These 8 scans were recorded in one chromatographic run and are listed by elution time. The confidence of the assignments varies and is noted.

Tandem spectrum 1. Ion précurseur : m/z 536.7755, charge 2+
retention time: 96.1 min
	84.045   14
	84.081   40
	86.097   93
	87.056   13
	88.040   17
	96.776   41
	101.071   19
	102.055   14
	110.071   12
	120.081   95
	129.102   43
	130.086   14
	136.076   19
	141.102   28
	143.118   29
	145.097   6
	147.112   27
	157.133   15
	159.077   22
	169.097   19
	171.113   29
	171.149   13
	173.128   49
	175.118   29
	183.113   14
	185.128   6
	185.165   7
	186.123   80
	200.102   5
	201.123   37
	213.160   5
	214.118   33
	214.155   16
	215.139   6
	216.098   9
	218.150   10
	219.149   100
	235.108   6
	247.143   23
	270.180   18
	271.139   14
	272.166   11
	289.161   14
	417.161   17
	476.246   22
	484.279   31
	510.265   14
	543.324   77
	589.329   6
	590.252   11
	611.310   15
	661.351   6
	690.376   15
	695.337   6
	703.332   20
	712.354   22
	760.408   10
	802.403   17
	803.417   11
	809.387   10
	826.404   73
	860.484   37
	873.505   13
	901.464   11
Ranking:
1. FVNTTTSFR (highly likely, 90%)
Calculated monoisotopic mass: 1071.5349 Da
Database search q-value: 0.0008
Residues the ladder does not order: F1-V2, T6-F8
What each peak is:
	84.045   14 ?
	84.081   40 ?
	86.097   93 ?
	87.056   13 immonium N
	88.040   17 ?
	96.776   41 ?
	101.071   19 ?
	102.055   14 ?
	110.071   12 ?
	120.081   95 immonium F
	129.102   43 ?
	130.086   14 ?
	136.076   19 ?
	141.102   28 ?
	143.118   29 ?
	145.097   6 ?
	147.112   27 ?
	157.133   15 ?
	159.077   22 ?
	169.097   19 ?
	171.113   29 ?
	171.149   13 ?
	173.128   49 ?
	175.118   29 y1
	183.113   14 ?
	185.128   6 ?
	185.165   7 ?
	186.123   80 ?
	200.102   5 ?
	201.123   37 ?
	213.160   5 ?
	214.118   33 ?
	214.155   16 ?
	215.139   6 ?
	216.098   9 ?
	218.150   10 ?
	219.149   100 a2
	235.108   6 ?
	247.143   23 b2
	270.180   18 ?
	271.139   14 ?
	272.166   11 ?
	289.161   14 ?
	417.161   17 ?
	476.246   22 ?
	484.279   31 ?
	510.265   14 y4
	543.324   77 ?
	589.329   6 ?
	590.252   11 ?
	611.310   15 y5
	661.351   6 ?
	690.376   15 ?
	695.337   6 y6-NH3
	703.332   20 ?
	712.354   22 y6
	760.408   10 ?
	802.403   17 ?
	803.417   11 ?
	809.387   10 ?
	826.404   73 y7
	860.484   37 ?
	873.505   13 ?
	901.464   11 ?

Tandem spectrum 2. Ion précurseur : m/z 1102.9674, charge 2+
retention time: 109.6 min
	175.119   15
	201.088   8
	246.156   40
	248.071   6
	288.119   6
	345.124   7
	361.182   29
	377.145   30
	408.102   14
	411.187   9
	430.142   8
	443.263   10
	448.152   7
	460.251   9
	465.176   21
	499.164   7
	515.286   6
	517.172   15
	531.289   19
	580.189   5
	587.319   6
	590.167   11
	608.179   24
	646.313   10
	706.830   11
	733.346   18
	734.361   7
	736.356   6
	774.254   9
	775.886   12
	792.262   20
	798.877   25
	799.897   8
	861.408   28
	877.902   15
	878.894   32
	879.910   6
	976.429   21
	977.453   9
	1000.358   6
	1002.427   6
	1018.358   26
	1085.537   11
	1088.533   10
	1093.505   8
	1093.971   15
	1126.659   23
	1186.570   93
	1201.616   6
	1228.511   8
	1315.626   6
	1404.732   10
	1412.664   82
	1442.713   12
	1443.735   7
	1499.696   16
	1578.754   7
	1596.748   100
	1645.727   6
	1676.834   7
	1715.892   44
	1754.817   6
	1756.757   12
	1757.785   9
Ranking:
1. AESC(+57.02)C(+57.02)PSPEPLDQSDAVDAR as its M+1 isotope (almost certain, 99%)
Calculated monoisotopic mass: 2202.9158 Da
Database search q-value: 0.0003
Residues the ladder does not order: A1-E2, P8-E9, P10-L11
What each peak is:
	175.119   15 y1
	201.088   8 b2
	246.156   40 y2
	248.071   6 internal SC(+57.02)
	288.119   6 b3
	345.124   7 internal C(+57.02)PS
	361.182   29 y3
	377.145   30 ?
	408.102   14 internal SC(+57.02)C(+57.02)
	411.187   9 internal PSPE
	430.142   8 b4-H2O
	443.263   10 ?
	448.152   7 b4
	460.251   9 y4
	465.176   21 ?
	499.164   7 ?
	515.286   6 ?
	517.172   15 ?
	531.289   19 y5
	580.189   5 a5
	587.319   6 ?
	590.167   11 b5-H2O
	608.179   24 b5
	646.313   10 y6
	706.830   11 y13++
	733.346   18 y7
	734.361   7 ?
	736.356   6 ?
	774.254   9 b7-H2O
	775.886   12 ?
	792.262   20 b7
	798.877   25 y15++
	799.897   8 ?
	861.408   28 y8
	877.902   15 ?
	878.894   32 y16++
	879.910   6 ?
	976.429   21 y9
	977.453   9 ?
	1000.358   6 b9-H2O
	1002.427   6 y18++
	1018.358   26 b9
	1085.537   11 ?
	1088.533   10 ?
	1093.505   8 ?
	1093.971   15 ?
	1126.659   23 ?
	1186.570   93 y11
	1201.616   6 ?
	1228.511   8 ?
	1315.626   6 ?
	1404.732   10 ?
	1412.664   82 y13
	1442.713   12 ?
	1443.735   7 ?
	1499.696   16 y14
	1578.754   7 ?
	1596.748   100 y15
	1645.727   6 ?
	1676.834   7 ?
	1715.892   44 ?
	1754.817   6 ?
	1756.757   12 ?
	1757.785   9 ?

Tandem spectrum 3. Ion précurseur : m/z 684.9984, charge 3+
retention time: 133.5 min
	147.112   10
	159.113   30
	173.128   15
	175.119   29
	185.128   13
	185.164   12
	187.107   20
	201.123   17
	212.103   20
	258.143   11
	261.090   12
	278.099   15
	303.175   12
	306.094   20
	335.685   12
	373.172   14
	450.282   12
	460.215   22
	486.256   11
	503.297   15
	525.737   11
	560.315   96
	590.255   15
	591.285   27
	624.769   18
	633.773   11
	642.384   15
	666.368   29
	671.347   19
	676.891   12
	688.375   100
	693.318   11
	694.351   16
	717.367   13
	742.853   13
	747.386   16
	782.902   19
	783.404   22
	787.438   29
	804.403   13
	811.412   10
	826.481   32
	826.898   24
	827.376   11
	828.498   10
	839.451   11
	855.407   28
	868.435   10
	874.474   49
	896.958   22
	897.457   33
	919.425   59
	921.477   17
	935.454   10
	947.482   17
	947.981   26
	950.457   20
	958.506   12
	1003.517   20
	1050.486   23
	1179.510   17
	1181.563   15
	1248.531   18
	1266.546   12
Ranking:
1. ASRFPSASDMESVQGSIQR (almost certain, 99%)
Calculated monoisotopic mass: 2051.9695 Da
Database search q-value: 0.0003
Residues the ladder does not order: A1-A7, S16-I17
What each peak is:
	147.112   10 ?
	159.113   30 internal SV-CO
	173.128   15 internal SI-CO
	175.119   29 y1
	185.128   13 ?
	185.164   12 ?
	187.107   20 internal SV
	201.123   17 internal SI
	212.103   20 ?
	258.143   11 internal GSI
	261.090   12 internal ME
	278.099   15 ?
	303.175   12 y2
	306.094   20 ?
	335.685   12 y6-H2O++
	373.172   14 ?
	450.282   12 ?
	460.215   22 b9++
	486.256   11 ?
	503.297   15 y4
	525.737   11 b10++
	560.315   96 y5
	590.255   15 b11++
	591.285   27 ?
	624.769   18 b12-H2O++
	633.773   11 b12++
	642.384   15 ?
	666.368   29 ?
	671.347   19 y6-NH3
	676.891   12 ?
	688.375   100 y6
	693.318   11 ?
	694.351   16 ?
	717.367   13 b7
	742.853   13 ?
	747.386   16 ?
	782.902   19 ?
	783.404   22 ?
	787.438   29 y7
	804.403   13 b8
	811.412   10 ?
	826.481   32 ?
	826.898   24 ?
	827.376   11 ?
	828.498   10 ?
	839.451   11 ?
	855.407   28 ?
	868.435   10 ?
	874.474   49 y8
	896.958   22 ?
	897.457   33 ?
	919.425   59 b9
	921.477   17 ?
	935.454   10 ?
	947.482   17 ?
	947.981   26 ?
	950.457   20 ?
	958.506   12 ?
	1003.517   20 y9
	1050.486   23 ?
	1179.510   17 b11
	1181.563   15 ?
	1248.531   18 b12-H2O
	1266.546   12 b12

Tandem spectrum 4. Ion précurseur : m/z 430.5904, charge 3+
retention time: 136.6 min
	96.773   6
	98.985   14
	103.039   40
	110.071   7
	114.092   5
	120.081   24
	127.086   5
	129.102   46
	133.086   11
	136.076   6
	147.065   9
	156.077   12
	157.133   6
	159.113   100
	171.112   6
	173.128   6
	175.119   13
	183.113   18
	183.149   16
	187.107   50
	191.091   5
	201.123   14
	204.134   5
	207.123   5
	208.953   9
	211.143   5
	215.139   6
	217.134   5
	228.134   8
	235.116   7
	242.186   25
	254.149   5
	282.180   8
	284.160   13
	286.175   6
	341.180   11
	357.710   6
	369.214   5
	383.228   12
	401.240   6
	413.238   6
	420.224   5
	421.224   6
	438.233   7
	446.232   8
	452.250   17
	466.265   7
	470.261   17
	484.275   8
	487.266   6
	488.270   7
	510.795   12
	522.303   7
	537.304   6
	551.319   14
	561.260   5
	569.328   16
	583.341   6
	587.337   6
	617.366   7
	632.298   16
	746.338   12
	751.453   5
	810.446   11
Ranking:
1. SLSSLLSLEIAR as its M+1 isotope (less likely, 25%)
2. none of these (more likely than not, 75%)
What each peak is:
	96.773   6 ?
	98.985   14 ?
	103.039   40 ?
	110.071   7 ?
	114.092   5 ?
	120.081   24 ?
	127.086   5 ?
	129.102   46 ?
	133.086   11 ?
	136.076   6 ?
	147.065   9 ?
	156.077   12 ?
	157.133   6 ?
	159.113   100 ?
	171.112   6 ?
	173.128   6 a2
	175.119   13 y1
	183.113   18 b2-H2O
	183.149   16 ?
	187.107   50 ?
	191.091   5 ?
	201.123   14 b2
	204.134   5 ?
	207.123   5 ?
	208.953   9 ?
	211.143   5 ?
	215.139   6 ?
	217.134   5 ?
	228.134   8 ?
	235.116   7 ?
	242.186   25 ?
	254.149   5 ?
	282.180   8 ?
	284.160   13 ?
	286.175   6 ?
	341.180   11 ?
	357.710   6 ?
	369.214   5 ?
	383.228   12 ?
	401.240   6 y7++
	413.238   6 ?
	420.224   5 ?
	421.224   6 ?
	438.233   7 ?
	446.232   8 ?
	452.250   17 ?
	466.265   7 ?
	470.261   17 b5-H2O
	484.275   8 ?
	487.266   6 ?
	488.270   7 b5
	510.795   12 ?
	522.303   7 ?
	537.304   6 ?
	551.319   14 ?
	561.260   5 ?
	569.328   16 ?
	583.341   6 b6-H2O
	587.337   6 ?
	617.366   7 ?
	632.298   16 ?
	746.338   12 ?
	751.453   5 ?
	810.446   11 ?

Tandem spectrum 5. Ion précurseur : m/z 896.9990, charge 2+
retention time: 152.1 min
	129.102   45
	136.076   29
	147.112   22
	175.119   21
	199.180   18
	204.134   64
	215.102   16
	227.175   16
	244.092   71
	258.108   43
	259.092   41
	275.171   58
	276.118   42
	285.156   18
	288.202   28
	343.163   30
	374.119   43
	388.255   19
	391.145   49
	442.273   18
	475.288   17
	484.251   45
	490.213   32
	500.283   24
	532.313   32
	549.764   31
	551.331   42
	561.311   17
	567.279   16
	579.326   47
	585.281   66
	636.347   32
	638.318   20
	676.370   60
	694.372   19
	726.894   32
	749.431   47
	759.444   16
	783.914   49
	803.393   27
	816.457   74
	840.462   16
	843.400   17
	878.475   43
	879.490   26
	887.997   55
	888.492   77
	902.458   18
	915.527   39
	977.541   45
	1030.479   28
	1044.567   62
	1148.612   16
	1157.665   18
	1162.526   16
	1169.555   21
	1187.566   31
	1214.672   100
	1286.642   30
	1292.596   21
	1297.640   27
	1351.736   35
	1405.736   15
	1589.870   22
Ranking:
1. LLNTHGIEVGGGLGSLAGK (almost certain, 99%)
Calculated monoisotopic mass: 1791.9843 Da
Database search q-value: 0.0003
Residues the ladder does not order: none
What each peak is:
	129.102   45 y1-H2O
	136.076   29 ?
	147.112   22 y1
	175.119   21 ?
	199.180   18 a2
	204.134   64 y2
	215.102   16 ?
	227.175   16 b2
	244.092   71 ?
	258.108   43 ?
	259.092   41 ?
	275.171   58 y3
	276.118   42 ?
	285.156   18 internal GGGL
	288.202   28 ?
	343.163   30 internal EVGG
	374.119   43 ?
	388.255   19 y4
	391.145   49 ?
	442.273   18 ?
	475.288   17 y5
	484.251   45 ?
	490.213   32 ?
	500.283   24 ?
	532.313   32 y6
	549.764   31 ?
	551.331   42 a5
	561.311   17 b5-H2O
	567.279   16 ?
	579.326   47 b5
	585.281   66 ?
	636.347   32 b6
	638.318   20 ?
	676.370   60 y15++
	694.372   19 b15-H2O++
	726.894   32 y16++
	749.431   47 b7
	759.444   16 y9
	783.914   49 y17++
	803.393   27 ?
	816.457   74 y10
	840.462   16 y18++
	843.400   17 ?
	878.475   43 b8
	879.490   26 ?
	887.997   55 prec-H2O++
	888.492   77 prec-NH3++
	902.458   18 ?
	915.527   39 y11
	977.541   45 b9
	1030.479   28 ?
	1044.567   62 y12
	1148.612   16 b12
	1157.665   18 y13
	1162.526   16 ?
	1169.555   21 ?
	1187.566   31 ?
	1214.672   100 y14
	1286.642   30 ?
	1292.596   21 ?
	1297.640   27 ?
	1351.736   35 y15
	1405.736   15 b15
	1589.870   22 b17

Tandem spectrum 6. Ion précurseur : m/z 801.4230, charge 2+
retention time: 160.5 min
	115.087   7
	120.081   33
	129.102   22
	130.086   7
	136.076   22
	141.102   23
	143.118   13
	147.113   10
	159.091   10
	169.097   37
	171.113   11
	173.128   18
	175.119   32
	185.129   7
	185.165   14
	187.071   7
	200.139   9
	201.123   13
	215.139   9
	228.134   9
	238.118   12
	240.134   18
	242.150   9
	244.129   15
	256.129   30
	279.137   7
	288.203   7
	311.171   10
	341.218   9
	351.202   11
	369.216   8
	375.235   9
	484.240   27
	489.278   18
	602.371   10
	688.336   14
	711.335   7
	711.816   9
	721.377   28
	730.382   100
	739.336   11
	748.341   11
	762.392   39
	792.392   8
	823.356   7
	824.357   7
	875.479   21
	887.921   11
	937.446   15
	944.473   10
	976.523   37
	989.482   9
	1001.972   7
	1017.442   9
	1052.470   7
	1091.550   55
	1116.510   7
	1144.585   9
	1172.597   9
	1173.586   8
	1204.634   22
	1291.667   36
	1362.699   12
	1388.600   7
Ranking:
1. AAPASLDTLC(+57.02)INSIR (almost certain, 99%)
Calculated monoisotopic mass: 1600.8243 Da
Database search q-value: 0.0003
Residues the ladder does not order: C10-I11
What each peak is:
	115.087   7 a2
	120.081   33 ?
	129.102   22 ?
	130.086   7 ?
	136.076   22 ?
	141.102   23 internal AP-CO
	143.118   13 ?
	147.113   10 ?
	159.091   10 ?
	169.097   37 internal AP
	171.113   11 ?
	173.128   18 internal SL-CO
	175.119   32 y1
	185.129   7 ?
	185.165   14 ?
	187.071   7 ?
	200.139   9 internal IN-CO
	201.123   13 internal SL
	215.139   9 internal TL
	228.134   9 internal IN
	238.118   12 internal PAS-H2O
	240.134   18 b3
	242.150   9 ?
	244.129   15 ?
	256.129   30 internal PAS
	279.137   7 ?
	288.203   7 y2
	311.171   10 b4
	341.218   9 ?
	351.202   11 ?
	369.216   8 internal PASL
	375.235   9 y3
	484.240   27 internal PASLD
	489.278   18 y4
	602.371   10 ?
	688.336   14 ?
	711.335   7 ?
	711.816   9 ?
	721.377   28 y13-H2O++
	730.382   100 y13++
	739.336   11 ?
	748.341   11 ?
	762.392   39 y6
	792.392   8 ?
	823.356   7 ?
	824.357   7 ?
	875.479   21 y7
	887.921   11 ?
	937.446   15 ?
	944.473   10 ?
	976.523   37 y8
	989.482   9 ?
	1001.972   7 ?
	1017.442   9 ?
	1052.470   7 ?
	1091.550   55 y9
	1116.510   7 ?
	1144.585   9 ?
	1172.597   9 ?
	1173.586   8 ?
	1204.634   22 y10
	1291.667   36 y11
	1362.699   12 y12
	1388.600   7 ?

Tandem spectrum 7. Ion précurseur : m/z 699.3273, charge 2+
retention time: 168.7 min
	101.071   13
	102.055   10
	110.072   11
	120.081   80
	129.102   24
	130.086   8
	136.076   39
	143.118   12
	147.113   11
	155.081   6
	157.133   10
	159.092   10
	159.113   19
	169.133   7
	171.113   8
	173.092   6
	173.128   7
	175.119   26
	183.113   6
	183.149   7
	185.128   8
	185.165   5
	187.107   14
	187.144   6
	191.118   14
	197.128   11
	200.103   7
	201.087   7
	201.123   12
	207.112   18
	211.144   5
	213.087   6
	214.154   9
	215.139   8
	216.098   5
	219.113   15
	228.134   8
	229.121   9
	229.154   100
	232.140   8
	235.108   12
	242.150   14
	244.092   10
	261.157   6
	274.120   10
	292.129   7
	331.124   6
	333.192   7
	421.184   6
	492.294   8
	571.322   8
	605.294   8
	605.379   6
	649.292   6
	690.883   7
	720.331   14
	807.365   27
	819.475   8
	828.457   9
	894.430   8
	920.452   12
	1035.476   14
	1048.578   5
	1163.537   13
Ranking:
1. FSGADLSDALMDR (highly likely, 90%)
Calculated monoisotopic mass: 1396.6293 Da
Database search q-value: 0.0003
Residues the ladder does not order: F1-S2, D8-L10, M11-D12
What each peak is:
	101.071   13 ?
	102.055   10 ?
	110.072   11 ?
	120.081   80 immonium F
	129.102   24 ?
	130.086   8 ?
	136.076   39 ?
	143.118   12 ?
	147.113   11 ?
	155.081   6 ?
	157.133   10 ?
	159.092   10 ?
	159.113   19 ?
	169.133   7 ?
	171.113   8 ?
	173.092   6 ?
	173.128   7 ?
	175.119   26 y1
	183.113   6 ?
	183.149   7 ?
	185.128   8 ?
	185.165   5 ?
	187.107   14 ?
	187.144   6 ?
	191.118   14 ?
	197.128   11 ?
	200.103   7 ?
	201.087   7 ?
	201.123   12 ?
	207.112   18 a2
	211.144   5 ?
	213.087   6 ?
	214.154   9 ?
	215.139   8 ?
	216.098   5 internal SGA
	219.113   15 ?
	228.134   8 ?
	229.121   9 ?
	229.154   100 ?
	232.140   8 ?
	235.108   12 b2
	242.150   14 ?
	244.092   10 internal GAD
	261.157   6 ?
	274.120   10 b3-H2O
	292.129   7 b3
	331.124   6 internal SGAD
	333.192   7 ?
	421.184   6 y3
	492.294   8 ?
	571.322   8 ?
	605.294   8 ?
	605.379   6 ?
	649.292   6 ?
	690.883   7 ?
	720.331   14 y6
	807.365   27 y7
	819.475   8 ?
	828.457   9 ?
	894.430   8 ?
	920.452   12 y8
	1035.476   14 y9
	1048.578   5 ?
	1163.537   13 y11

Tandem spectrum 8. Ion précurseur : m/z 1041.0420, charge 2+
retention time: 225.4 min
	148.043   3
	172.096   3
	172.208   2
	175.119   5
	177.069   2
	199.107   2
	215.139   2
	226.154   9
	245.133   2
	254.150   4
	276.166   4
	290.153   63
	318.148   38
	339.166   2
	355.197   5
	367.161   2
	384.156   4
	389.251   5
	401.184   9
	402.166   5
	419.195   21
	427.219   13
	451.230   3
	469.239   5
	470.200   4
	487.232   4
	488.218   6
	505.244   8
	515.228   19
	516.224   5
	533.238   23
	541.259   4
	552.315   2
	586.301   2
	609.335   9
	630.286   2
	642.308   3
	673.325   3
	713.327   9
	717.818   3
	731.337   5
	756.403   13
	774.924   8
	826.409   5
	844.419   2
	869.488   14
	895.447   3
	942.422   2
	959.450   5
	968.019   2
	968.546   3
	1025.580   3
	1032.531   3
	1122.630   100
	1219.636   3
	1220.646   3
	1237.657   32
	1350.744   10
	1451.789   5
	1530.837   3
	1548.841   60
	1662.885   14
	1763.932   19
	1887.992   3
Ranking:
1. (+57.02)-M(+15.99)ITNPTLDPGVIFGYLTR (about even, 55%)
2. none of these (about even, 45%)
What each peak is:
	148.043   3 ?
	172.096   3 ?
	172.208   2 ?
	175.119   5 y1
	177.069   2 a1
	199.107   2 internal PT
	215.139   2 internal IT
	226.154   9 ?
	245.133   2 ?
	254.150   4 b2-CH4SO
	276.166   4 y2
	290.153   63 a2
	318.148   38 b2
	339.166   2 ?
	355.197   5 b3-CH4SO
	367.161   2 ?
	384.156   4 ?
	389.251   5 y3
	401.184   9 b3-H2O
	402.166   5 ?
	419.195   21 b3
	427.219   13 internal PTLD
	451.230   3 ?
	469.239   5 b4-CH4SO
	470.200   4 ?
	487.232   4 ?
	488.218   6 ?
	505.244   8 a4
	515.228   19 b4-H2O
	516.224   5 ?
	533.238   23 b4
	541.259   4 ?
	552.315   2 y4
	586.301   2 ?
	609.335   9 y5
	630.286   2 b5
	642.308   3 ?
	673.325   3 ?
	713.327   9 b6-H2O
	717.818   3 ?
	731.337   5 b6
	756.403   13 y6
	774.924   8 y14++
	826.409   5 b7-H2O
	844.419   2 b7
	869.488   14 y7
	895.447   3 b8-CH4SO
	942.422   2 b8-NH3
	959.450   5 b8
	968.019   2 ?
	968.546   3 ?
	1025.580   3 y9
	1032.531   3 prec-NH3++
	1122.630   100 y10
	1219.636   3 y11-H2O
	1220.646   3 y11-H2O isotope
	1237.657   32 y11
	1350.744   10 y12
	1451.789   5 y13
	1530.837   3 y14-H2O
	1548.841   60 y14
	1662.885   14 y15
	1763.932   19 y16
	1887.992   3 ?

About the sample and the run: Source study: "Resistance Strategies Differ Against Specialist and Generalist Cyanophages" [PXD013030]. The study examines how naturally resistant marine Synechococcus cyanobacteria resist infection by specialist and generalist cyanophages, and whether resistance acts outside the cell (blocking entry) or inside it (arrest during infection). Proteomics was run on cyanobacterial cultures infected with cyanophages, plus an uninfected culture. Recorded for this sample: organism: Synechococcus; treatment: cyanophage infection. Protease: trypsin. The spectra come from Q Exactive, and fragmentation was by HCD.